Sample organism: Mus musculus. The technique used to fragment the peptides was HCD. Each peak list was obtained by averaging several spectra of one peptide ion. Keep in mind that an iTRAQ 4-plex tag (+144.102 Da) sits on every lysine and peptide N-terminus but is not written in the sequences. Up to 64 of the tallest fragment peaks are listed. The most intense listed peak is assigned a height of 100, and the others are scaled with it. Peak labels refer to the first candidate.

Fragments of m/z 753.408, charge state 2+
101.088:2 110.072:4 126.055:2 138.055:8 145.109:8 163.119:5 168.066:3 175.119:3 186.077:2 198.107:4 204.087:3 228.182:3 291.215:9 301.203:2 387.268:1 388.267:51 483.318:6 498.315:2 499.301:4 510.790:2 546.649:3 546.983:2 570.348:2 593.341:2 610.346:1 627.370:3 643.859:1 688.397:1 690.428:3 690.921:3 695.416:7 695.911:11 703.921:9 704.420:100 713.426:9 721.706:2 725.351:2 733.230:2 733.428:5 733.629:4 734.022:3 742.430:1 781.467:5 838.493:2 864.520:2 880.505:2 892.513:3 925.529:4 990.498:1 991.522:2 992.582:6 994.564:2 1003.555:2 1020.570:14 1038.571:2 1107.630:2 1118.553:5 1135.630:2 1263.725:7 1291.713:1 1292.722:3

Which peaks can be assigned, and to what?
  291.215 y1
  388.267 y2
  781.467 y6
  838.493 y7
  925.529 y8
  725.351 b5
  990.498 b8
  1118.553 b9
  498.315 y3-H2O
  499.301 y3-NH3
  994.564 y9-H3PO4
  1107.630 y10-H3PO4
  483.318 b3-H3PO4
  570.348 b4-H3PO4
  627.370 b5-H3PO4
  892.513 b8-H3PO4
  1020.570 b9-H3PO4
  510.790 b9-H3PO4²⁺
  704.420 precursor-H3PO4²⁺
  145.109 intact tag

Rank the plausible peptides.
  RLS(+79.97)SGPPAQPK | 95%
  RLSS(+79.97)GPPAQPK | 5%
The site of the modification is ambiguous.

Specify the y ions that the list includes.
y1, y2, y6, y7 and y8.

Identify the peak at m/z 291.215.
The ion observed at m/z 291.215 is y1. It represents the last residue (K), charge 1+.